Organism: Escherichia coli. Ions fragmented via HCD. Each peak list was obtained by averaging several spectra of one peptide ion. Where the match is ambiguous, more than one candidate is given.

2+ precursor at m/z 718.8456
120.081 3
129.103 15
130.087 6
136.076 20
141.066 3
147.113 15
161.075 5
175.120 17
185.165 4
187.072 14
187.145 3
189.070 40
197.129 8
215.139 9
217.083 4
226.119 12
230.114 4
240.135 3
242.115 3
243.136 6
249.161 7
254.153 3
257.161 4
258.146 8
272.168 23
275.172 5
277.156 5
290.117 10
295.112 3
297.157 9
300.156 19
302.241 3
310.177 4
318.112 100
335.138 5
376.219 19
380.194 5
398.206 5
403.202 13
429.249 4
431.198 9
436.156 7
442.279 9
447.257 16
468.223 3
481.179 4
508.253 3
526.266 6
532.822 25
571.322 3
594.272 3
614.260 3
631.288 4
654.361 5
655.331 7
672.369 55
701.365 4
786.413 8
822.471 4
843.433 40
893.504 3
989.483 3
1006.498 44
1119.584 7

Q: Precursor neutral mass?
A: The expression (m/z − 1.00728) × 2 evaluates to 1435.677 Da.

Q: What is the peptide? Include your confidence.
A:
#1 MGEIYGNPQATQK	99%

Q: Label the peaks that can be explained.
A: 129.103 [y1-H2O] | 130.087 [y1-NH3] | 136.076 [imm. Y] | 147.113 [y1] | 161.075 [a2] | 187.072 [GE internal] | 189.070 [b2] | 215.139 [EI-CO internal] | 226.119 [PQ internal] | 230.114 [TQ internal] | 243.136 [EI internal] | 249.161 [IY-CO internal] | 257.161 [y2-H2O] | 258.146 [y2-NH3] | 275.172 [y2] | 277.156 [IY internal] | 290.117 [a3] | 297.157 [PQA internal] | 300.156 [GEI internal] | 318.112 [b3] | 335.138 [YGN internal] | 376.219 [y3] | 398.206 [PQAT internal] | 403.202 [a4] | 429.249 [y4-H2O] | 431.198 [b4] | 447.257 [y4] | 526.266 [PQATQ internal] | 654.361 [y6-H2O] | 672.369 [y6] | 786.413 [y7] | 843.433 [y8] | 1006.498 [y9] | 1119.584 [y10]

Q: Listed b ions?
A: b2, b3 and b4.

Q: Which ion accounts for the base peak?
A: m/z 318.112 is labelled b3, which refers to the first 3 residues (MGE), charge 1+.

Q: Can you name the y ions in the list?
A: y1, y2, y3, y4, y6, y7, y8, y9 and y10.

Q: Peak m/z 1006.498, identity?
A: m/z 1006.498 is assigned as y9, that is, the last 9 residues (YGNPQATQK), charge 1+.